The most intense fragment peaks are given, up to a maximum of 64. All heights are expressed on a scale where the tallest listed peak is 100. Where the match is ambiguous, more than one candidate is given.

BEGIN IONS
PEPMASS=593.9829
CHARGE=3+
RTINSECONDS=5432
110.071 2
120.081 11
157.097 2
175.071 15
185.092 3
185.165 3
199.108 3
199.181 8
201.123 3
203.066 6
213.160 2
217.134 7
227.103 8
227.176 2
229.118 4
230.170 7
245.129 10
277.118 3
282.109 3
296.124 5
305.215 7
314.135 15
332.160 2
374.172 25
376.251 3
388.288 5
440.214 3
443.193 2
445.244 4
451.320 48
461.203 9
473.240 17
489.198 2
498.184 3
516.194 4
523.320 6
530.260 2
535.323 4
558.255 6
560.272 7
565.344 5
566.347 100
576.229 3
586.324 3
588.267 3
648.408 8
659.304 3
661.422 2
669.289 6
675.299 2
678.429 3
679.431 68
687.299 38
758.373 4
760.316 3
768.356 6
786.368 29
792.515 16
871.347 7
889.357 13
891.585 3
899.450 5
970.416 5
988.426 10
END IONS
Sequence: DSPESPFEVIIDK[+304.2071]
Estimated confidence: 0.99
Competing matches: none close
Mods: a TMTpro tag on K13 | Formula: C74[13C]7H127N15[15N]2O27 | Explained intensity: 80% | Bond coverage: 8 of 12 | Protein match: Reticulon-3 (Rtn3, Q6RJR6) | Taxon: Rattus norvegicus
Peak identities: y1 451.320; y2 566.347; y3 679.431; y4 792.515; y5 891.585; b2 203.066; b5 516.194; b7 760.316; b8 889.357; b9 988.426; y3-H2O 661.422; b3-H2O 282.109; b5-H2O 498.184; b8-H2O 871.347; b9-H2O 970.416; a2 175.071; internal SP-CO 157.097; internal SP 185.092; internal VI-CO 185.165; internal PE-CO 199.108; internal II-CO 199.181; internal EV-CO 201.123; internal VI 213.160; internal PF-CO 217.134; internal PE 227.103; internal II 227.176; internal EV 229.118; internal PF 245.129; internal FE 277.118; internal SPE-H2O 296.124; internal SPE 314.135; internal SPF 332.160; internal PFE 374.172; internal ESPF 461.203; internal PFEV 473.240; internal PESPF 558.255; internal PFEVI 586.324; internal PESPFE 687.299; F immonium 120.081; tag ion 305.215

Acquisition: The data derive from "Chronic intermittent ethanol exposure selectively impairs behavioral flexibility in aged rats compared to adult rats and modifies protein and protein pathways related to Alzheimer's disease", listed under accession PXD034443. Taxon: Rattus norvegicus. Experimental condition: material: hippocampus; time: young adult (8 weeks old at start); tmt mix: ethanol gavage and water gavage rats; fraction: 13. enzyme=trypsin. MS used: Q Exactive HF.